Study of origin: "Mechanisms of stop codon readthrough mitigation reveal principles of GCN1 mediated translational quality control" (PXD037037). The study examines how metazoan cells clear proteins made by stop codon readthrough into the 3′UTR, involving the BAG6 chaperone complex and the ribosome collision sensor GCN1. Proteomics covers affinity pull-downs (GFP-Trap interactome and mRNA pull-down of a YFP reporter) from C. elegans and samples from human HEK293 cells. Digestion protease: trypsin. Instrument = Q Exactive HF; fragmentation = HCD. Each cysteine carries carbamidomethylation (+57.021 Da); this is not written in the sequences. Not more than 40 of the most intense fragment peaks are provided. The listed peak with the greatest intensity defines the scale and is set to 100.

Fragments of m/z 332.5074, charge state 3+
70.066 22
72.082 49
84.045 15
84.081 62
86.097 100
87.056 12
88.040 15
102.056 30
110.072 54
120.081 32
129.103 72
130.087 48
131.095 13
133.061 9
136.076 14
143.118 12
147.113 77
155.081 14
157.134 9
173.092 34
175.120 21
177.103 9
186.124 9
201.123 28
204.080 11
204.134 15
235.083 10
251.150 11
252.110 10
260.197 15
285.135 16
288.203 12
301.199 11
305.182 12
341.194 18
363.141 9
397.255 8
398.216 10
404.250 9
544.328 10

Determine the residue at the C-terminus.
Lysine (K)

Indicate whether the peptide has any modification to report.
No modification to report.

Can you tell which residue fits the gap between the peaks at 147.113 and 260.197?
A gap of 113.084 fits leucine or isoleucine (L/I), residue mass 113.084.

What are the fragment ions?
{"147.113": "y_1 +K", "260.197": "y_2 +L", "397.255": "y_3 +H", "544.328": "y_4 +F", "341.194": "y_5++ +H", "398.216": "y_6++ +N", "129.103": "y_1-H2O", "130.087": "y_1-NH3", "173.092": "a_2", "251.150": "internal HL", "252.110": "internal NH", "285.135": "internal HF", "84.045": "imm(E-H2O)", "84.081": "imm(K-NH3)", "86.097": "imm(L/I)", "87.056": "imm(N)", "102.056": "imm(E)", "110.072": "imm(H)", "120.081": "imm(F)"}

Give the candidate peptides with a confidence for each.
AENHFHLK
Chance of being right: 99%

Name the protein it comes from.
Alpha-1,4 glucan phosphorylase (pygl-1, Q9N5U1, Caenorhabditis elegans), residues 283 to 290.